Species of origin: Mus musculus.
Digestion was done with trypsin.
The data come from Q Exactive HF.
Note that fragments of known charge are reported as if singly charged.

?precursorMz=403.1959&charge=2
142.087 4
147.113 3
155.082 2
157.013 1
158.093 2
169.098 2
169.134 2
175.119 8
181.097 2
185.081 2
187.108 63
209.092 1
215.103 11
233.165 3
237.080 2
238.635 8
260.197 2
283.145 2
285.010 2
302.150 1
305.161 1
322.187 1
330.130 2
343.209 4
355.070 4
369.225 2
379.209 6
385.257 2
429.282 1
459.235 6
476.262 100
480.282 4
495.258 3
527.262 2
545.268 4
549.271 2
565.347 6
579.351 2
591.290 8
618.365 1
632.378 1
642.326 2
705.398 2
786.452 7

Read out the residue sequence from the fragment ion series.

The precursor is at m/z 403.1959, its charge is 2+, and its neutral mass is 804.377 Da.

The y series goes from the C-terminus, and its starting value is water plus a proton (19.018):
y1 175.119: +156.101 = R
y2 322.187: +147.068 = F
y3 379.209: +57.022 = G
y4 476.262: +97.053 = P
y5 591.290: +115.028 = D
What remains between the final y ion and the whole peptide (MH+)? 214.09 = a mass that would fit D + V

b series, N-terminal residue first, counted from a proton (1.007):
b2 215.103: +214.096 = a mass that would fit D + V
b3 330.130: +115.027 = D

Reading, N- to C-terminus: [gap 214.096]DPGFR (unresolved stretches are given as masses).

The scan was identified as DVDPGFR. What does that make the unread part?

214.096: DV, 214.095 by calculation
Calculated mass 804.377 Da; observed 804.377 Da.

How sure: 99%
Identified fragments: 175.119 [y_1], 322.187 [y_2], 379.209 [y_3], 476.262 [y_4], 238.635 [y_4^2], 591.290 [y_5], 215.103 [b_2], 330.130 [b_3], 158.093 [y_1-NH3], 305.161 [y_2-NH3], 459.235 [y_4-NH3], 187.108 [a_2], 155.082 [internal PG], 302.150 [internal PGF]